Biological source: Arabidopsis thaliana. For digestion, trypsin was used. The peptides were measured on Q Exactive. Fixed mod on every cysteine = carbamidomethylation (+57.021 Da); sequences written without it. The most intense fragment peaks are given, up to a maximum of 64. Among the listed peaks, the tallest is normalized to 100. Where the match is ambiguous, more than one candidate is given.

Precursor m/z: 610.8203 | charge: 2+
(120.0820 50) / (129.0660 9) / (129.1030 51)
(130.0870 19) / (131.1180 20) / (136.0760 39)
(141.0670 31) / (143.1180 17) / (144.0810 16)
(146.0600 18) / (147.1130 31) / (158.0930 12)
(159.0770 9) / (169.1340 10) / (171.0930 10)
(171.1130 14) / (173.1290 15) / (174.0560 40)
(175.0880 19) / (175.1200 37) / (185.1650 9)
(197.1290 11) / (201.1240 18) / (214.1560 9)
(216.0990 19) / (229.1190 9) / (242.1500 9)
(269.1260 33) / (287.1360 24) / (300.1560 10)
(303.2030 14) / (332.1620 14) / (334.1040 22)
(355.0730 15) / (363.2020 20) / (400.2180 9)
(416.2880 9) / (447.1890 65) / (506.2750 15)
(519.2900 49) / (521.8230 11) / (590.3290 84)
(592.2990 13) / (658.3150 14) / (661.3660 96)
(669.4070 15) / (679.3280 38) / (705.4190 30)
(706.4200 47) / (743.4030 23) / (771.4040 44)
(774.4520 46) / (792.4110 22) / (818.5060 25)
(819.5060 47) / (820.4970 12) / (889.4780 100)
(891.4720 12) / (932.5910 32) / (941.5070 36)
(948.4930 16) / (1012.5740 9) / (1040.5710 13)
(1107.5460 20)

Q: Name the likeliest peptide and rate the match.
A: LW[+31.9898]DLAAGVSTR, good

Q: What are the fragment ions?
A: [(158.0930, "y1-NH3"), (175.1200, "y1"), (300.1560, "int(DLA)"), (332.1620, "b2"), (363.2020, "y3"), (447.1890, "b3"), (519.2900, "y5"), (590.3290, "y6"), (661.3660, "y7"), (774.4520, "y8"), (889.4780, "y9"), (1107.5460, "y10")]

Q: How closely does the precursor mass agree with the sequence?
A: The theoretical value, m/z 610.8171, yields a relative error of +5.2 ppm.

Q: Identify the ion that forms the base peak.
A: mz=889.4780; ion=y9; description=the last 9 residues (DLAAGVSTR), charge 1+

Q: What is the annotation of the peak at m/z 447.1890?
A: m/z 447.1890 is identified as b3, representing the first 3 residues (LWD), charge 1+.

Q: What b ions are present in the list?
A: b2 and b3.